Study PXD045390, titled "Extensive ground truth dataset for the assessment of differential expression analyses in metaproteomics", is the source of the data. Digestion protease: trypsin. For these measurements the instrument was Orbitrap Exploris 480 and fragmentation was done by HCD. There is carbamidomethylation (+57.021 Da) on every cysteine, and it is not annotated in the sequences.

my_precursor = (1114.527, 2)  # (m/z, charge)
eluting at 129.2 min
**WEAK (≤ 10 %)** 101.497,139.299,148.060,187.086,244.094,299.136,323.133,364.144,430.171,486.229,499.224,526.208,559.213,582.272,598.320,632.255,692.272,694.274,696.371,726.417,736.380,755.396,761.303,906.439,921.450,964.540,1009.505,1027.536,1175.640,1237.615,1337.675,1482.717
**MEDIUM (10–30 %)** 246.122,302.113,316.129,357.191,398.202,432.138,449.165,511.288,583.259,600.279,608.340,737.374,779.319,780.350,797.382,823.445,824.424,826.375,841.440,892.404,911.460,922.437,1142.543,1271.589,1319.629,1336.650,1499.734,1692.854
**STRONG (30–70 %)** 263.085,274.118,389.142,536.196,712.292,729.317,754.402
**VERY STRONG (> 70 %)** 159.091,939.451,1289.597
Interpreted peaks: 148.06 [y1]; 159.09 [immonium W]; 244.09 [int EN]; 246.12 [int SW-CO]; 263.09 [y2]; 274.12 [int SW]; 299.14 [int PSN]; 302.11 [int WD]; 316.13 [int WE]; 357.19 [b3]; 389.14 [int SWD]; 398.20 [int PSNV]; 430.17 [int WEN]; 449.17 [y3]; 486.23 [b4]; 511.29 [int PSNVL]; 536.20 [y4]; 559.21 [int WENE]; 582.27 [b5-H2O]; 598.32 [int PSNVLS]; 600.28 [b5]; 608.34 [int PIPSNV]; 712.29 [b6-NH3]; 729.32 [b6]; 761.30 [y7-H2O]; 779.32 [y7]; 826.38 [b7]; 892.40 [y8]; 911.46 [a8]; 921.45 [b8-H2O]; 922.44 [b8-NH3]; 939.45 [b8]; 1271.59 [y12-H2O]; 1289.60 [y12]; 1319.63 [b12-NH3]; 1336.65 [b12]; 1482.72 [y14-NH3]; 1499.73 [y14]; 1692.85 [b16]
Suggested sequence: GLWENEPIPSNVLSGVSWDE
Conf.: very high
Mods: none | Matched intensity: 74% | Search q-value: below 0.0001